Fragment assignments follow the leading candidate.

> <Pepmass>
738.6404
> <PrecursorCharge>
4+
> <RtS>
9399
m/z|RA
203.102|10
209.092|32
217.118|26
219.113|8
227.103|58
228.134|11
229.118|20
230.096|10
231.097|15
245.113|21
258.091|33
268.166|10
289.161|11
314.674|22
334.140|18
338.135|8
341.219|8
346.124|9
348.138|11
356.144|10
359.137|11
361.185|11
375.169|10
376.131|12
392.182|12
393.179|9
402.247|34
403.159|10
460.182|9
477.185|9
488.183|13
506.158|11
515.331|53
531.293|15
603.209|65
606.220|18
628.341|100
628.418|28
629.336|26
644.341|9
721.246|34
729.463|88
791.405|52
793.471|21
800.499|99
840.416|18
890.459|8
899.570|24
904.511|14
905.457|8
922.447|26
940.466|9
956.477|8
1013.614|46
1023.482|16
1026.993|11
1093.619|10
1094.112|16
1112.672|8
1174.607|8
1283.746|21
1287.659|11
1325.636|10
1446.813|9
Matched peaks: [(289.161, "y(2) +NR"), (402.247, "y(3) +L"), (515.331, "y(4) +L"), (628.418, "y(5) +L"), (729.463, "y(6) +T"), (800.499, "y(7) +A"), (899.570, "y(8) +V"), (1013.614, "y(9) +N"), (1112.672, "y(10) +V"), (1283.746, "y(12) +GN"), (1446.813, "y(13) +Y"), (1093.619, "y(20)^2"), (245.113, "b(2) +[+42.0106]-TT"), (1026.993, "b(19)^2"), (227.103, "b(2)-H2O"), (356.144, "b(3)-H2O"), (217.118, "a(2)"), (341.219, "internal-LLN"), (393.179, "internal-SGFT"), (1094.112, "y(20)^2 M+1")]
Sequences that fit: {"[+42.0106]-TTESGFTPLHIAAHYGNVNVATLLLNR": "very likely"}
Modified residues: acetylation on the N-terminus
Chemical formula: C132H207N37O40
Theoretical neutral mass: 2950.5301 Da
Bonds covered: 13 of 26
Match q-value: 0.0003
Observed mass: 2950.532 Da

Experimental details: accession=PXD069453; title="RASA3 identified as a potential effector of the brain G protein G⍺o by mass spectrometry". Sample from Mus musculus. Digestion protease: trypsin. Instrument: Q Exactive Plus.